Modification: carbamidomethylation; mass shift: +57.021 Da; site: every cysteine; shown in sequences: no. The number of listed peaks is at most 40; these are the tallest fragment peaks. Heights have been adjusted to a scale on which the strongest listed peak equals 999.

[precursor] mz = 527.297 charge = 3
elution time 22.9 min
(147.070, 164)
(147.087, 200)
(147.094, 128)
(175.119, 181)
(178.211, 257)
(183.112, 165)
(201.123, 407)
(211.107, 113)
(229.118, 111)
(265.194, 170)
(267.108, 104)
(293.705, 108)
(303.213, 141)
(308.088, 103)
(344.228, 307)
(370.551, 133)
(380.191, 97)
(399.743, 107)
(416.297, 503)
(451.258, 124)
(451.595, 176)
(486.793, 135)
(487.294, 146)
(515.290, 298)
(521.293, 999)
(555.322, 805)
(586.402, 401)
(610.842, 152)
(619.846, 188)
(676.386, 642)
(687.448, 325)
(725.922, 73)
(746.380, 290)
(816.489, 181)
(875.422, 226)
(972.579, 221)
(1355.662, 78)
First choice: EVLEHGVETGIIKR
Confidence in the match: high, 99%
Could also be: n/a
Modified residues: none | Calculated monoisotopic mass: 1578.8730 Da | Bond coverage: 12 of 13 | Species: Mycolicibacterium smegmatis | Neutral mass: 1578.869 Da | Order not shown by the fragments: G6-V7
Explained peaks:
175.119	y1 +R
303.213	y2 +K
416.297	y3 +I
265.194	y4^2+ +I
586.402	y5 +G
293.705	y5^2+
687.448	y6 +T
344.228	y6^2+
816.489	y7 +E
972.579	y9 +GV
486.793	y9^2+
555.322	y10^2+ +H
619.846	y11^2+ +E
676.386	y12^2+ +L
451.258	y12^3+
725.922	y13^2+ +V
229.118	b2 +EV
399.743	y7-18^2+
610.842	y11-18^2+
211.107	b2-18
746.380	b7-18
875.422	b8-18
201.123	a2
521.293	precursor-18^3+
267.108	internal EH
380.191	internal LEH
451.595	y12^3+ 13C
487.294	y9^2+ 13C

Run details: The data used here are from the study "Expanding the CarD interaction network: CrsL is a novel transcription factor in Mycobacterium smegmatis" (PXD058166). The material is from Mycolicibacterium smegmatis. Conditions of this sample: material: cells; genotype: wild type (untagged); time: stationary phase (24 h); medium: Middlebrook 7H9 with 0.2% glycerol and 0.05% Tween 80; extract: anti-FLAG immunoprecipitation eluate. The digest was prepared with trypsin. Note that the data were acquired on Orbitrap Fusion Lumos with HCD fragmentation.